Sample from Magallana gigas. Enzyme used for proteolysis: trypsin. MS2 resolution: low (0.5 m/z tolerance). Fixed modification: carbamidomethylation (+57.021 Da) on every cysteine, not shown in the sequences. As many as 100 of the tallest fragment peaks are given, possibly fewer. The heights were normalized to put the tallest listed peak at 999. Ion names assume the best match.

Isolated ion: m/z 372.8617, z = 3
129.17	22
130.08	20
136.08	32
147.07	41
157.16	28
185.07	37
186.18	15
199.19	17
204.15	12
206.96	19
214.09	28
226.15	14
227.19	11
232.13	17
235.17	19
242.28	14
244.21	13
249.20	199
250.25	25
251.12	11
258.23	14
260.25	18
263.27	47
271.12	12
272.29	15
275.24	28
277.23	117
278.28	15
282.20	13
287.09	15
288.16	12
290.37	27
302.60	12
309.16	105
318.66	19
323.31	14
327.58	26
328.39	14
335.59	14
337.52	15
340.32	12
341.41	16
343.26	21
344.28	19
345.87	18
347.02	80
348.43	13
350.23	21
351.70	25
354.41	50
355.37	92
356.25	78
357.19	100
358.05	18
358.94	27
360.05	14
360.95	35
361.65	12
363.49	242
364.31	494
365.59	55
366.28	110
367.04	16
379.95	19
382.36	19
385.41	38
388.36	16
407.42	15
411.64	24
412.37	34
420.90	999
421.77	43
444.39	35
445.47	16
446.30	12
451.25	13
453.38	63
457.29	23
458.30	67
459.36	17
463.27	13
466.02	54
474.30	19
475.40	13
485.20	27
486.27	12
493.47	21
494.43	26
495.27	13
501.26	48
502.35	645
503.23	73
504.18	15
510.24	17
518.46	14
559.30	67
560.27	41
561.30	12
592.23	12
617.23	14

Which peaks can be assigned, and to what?
420.90 = y7^2; 502.35 = y8^2; 249.20 = a2; 277.23 = b2; 147.07 = y1; 136.08 = imm Y; 275.24 = y2

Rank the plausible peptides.
* IYADEIHQK [very high, 99%]

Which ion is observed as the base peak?
The m/z 420.90 peak is y7^2, meaning the last 7 residues (ADEIHQK), charge 2+.

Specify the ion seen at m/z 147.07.
That's y1 at m/z 147.07, in other words the last residue (K), charge 1+.

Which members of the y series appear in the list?
y1, y2, y7 and y8.